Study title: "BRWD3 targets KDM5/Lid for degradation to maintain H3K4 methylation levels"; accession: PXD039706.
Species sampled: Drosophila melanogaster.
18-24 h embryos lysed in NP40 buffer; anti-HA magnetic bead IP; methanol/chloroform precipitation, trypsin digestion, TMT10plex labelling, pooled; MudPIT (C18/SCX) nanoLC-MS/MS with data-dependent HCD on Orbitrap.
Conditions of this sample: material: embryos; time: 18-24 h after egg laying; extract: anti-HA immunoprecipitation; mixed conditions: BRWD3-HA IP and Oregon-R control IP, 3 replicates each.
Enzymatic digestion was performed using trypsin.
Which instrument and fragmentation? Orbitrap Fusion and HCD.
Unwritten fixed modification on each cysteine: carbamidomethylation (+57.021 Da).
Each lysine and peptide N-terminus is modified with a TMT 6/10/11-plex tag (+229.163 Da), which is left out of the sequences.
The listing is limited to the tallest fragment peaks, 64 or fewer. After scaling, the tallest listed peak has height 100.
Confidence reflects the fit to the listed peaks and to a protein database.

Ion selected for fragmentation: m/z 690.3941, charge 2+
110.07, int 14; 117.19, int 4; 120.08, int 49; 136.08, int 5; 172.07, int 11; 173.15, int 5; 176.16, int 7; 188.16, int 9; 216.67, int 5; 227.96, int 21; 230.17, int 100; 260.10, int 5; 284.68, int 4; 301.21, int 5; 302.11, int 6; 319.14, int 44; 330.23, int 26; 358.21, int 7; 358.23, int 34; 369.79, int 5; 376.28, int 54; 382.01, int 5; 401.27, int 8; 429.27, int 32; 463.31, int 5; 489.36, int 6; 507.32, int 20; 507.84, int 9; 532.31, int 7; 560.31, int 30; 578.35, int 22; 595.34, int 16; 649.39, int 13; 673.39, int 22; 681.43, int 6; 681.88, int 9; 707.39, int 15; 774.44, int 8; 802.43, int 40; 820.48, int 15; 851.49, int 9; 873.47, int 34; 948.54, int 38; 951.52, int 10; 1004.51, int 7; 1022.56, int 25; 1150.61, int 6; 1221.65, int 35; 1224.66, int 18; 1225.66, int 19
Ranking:
#1 QAMLQ[+0.9840]AMK, confident
Modifications: deamidation on Q5
Formula: C54[13C]8H108N12[15N]2O16S2
Mass error: +1.3 ppm
Backbone bonds with an ion: 7 of 7
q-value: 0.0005
Identified fragments:
tag ion	230.17
y1	376.28
b5	802.43
b1	358.23
b6	873.47
b2	429.27
b3	560.31
a1	330.23
y7	1022.56
b4	673.39
y3	578.35
y2	507.32
y5	820.48
y4	707.39
y6	951.52
p-NH3²⁺	681.88
a5	774.44
a2	401.27
a3	532.31
b7	1004.51